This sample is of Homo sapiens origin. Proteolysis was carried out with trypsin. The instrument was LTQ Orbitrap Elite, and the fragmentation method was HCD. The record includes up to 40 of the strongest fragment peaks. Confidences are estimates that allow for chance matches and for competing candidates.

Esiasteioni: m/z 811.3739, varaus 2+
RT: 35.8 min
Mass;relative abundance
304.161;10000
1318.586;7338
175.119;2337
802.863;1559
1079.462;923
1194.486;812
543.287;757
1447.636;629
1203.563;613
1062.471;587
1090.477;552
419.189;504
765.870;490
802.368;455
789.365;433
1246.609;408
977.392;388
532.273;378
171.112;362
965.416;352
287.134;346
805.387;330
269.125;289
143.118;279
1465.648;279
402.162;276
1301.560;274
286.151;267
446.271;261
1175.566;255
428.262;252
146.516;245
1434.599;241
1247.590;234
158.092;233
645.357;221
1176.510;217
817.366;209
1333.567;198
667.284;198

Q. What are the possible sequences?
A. VATRDNC[+57.0215]C[+57.0215]ILDER
Est. probability: 99%

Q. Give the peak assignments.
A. 175.119: y1, 304.161: y2, 419.189: y3, 532.273: y4, 645.357: y5, 805.387: y6, 965.416: y7, 1079.462: y8, 1194.486: y9, 171.112: b2, 428.262: b4, 543.287: b5, 817.366: b7, 977.392: b8, 1090.477: b9, 1203.563: b10, 1318.586: b11, 1447.636: b12, 158.092: y1-17, 286.151: y2-18, 287.134: y2-17, 402.162: y3-17, 1333.567: y10-17, 667.284: y10-17(2+), 1434.599: y11-17, 1301.560: b11-17, 143.118: a2, 789.365: a7, 1175.566: a10, 802.368: precursor-18(2+), 802.863: precursor-17(2+)

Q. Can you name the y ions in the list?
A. y1, y2, y3, y4, y5, y6, y7, y8 and y9.